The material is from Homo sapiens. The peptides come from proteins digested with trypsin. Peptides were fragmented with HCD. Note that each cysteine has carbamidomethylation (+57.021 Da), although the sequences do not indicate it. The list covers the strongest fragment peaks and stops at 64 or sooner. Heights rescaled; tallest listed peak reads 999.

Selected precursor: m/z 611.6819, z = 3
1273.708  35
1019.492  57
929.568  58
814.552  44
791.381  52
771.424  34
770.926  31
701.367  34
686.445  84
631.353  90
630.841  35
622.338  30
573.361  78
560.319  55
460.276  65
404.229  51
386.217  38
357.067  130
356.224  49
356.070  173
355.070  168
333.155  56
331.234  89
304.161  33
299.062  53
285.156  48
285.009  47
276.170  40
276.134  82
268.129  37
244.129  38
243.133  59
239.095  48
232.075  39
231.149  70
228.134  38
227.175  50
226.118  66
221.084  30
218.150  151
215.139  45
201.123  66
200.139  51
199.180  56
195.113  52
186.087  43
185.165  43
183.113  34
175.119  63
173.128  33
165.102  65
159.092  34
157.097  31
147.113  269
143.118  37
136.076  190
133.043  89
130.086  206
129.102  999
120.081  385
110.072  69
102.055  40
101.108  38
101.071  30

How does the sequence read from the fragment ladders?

The precursor is at m/z 611.6819, its charge is 3+, and its neutral mass is 1832.024 Da.

Series: y; read from: C-terminus; start: water plus a proton (19.018):
y1 147.113: +128.095 = K
y2 218.150: +71.037 = A
y3 331.234: +113.084 = L/I
y4 460.276: +129.042 = E
y5 573.361: +113.085 = L/I
y6 686.445: +113.084 = L/I
y8 929.568: +243.123 = possibly D + K, or R + S
y? 1273.708: +344.140 = a gap that this step does not resolve
Last y ion to whole peptide (MH+): 559.32 = a gap that this step does not resolve

b ions read from the N-terminal end; the starting point is a proton (1.007):
b2 276.170: +275.163 = possibly F + K
b3 404.229: +128.059 = Q
b? 560.319: +156.090 = possibly R, or G + V
b? 631.353: +71.034 = A
b? 791.381: +160.028 = C(+57.02)
b? 1019.492: +228.111 = possibly D + L/I, or E + V, or M + P

Joining the ladders at b 791.381 and y 929.568: 113.09 = L/I
Joining the ladders at b 1019.492 and y 929.568: 115.02 = D
Joining the ladders at b 1019.492 and y 686.445: 128.10 = K

Reading, N- to C-terminus: [275.163 Da]Q[156.090 Da]ACLDKLLELAK (unresolved stretches are given as masses). L stands for leucine or isoleucine, which have the same mass.

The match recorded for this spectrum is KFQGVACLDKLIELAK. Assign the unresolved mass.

Gap 275.163 -> KF (275.163)
Gap 156.090 -> GV (156.090)
Calculated mass 1832.023 Da; observed 1832.024 Da.

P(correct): 0.99
Annotation: 147.113 -> y1 | 218.150 -> y2 | 331.234 -> y3 | 460.276 -> y4 | 573.361 -> y5 | 686.445 -> y6 | 929.568 -> y8 | 1273.708 -> y11 | 276.170 -> b2 | 404.229 -> b3 | 560.319 -> b5 | 631.353 -> b6 | 791.381 -> b7 | 1019.492 -> b9 | 630.841 -> b11 2+ | 129.102 -> y1-H2O | 130.086 -> y1-NH3 | 200.139 -> y2-H2O | 201.123 -> y2-NH3 | 770.926 -> y14-NH3 2+ | 386.217 -> b3-H2O | 101.108 -> a1 | 228.134 -> internal-GVA | 285.156 -> internal-QGV | 333.155 -> internal-FQG | 101.071 -> immonium Q | 102.055 -> immonium E | 120.081 -> immonium F | 133.043 -> immonium C(cam) | 771.424 -> y14-NH3 2+ 13C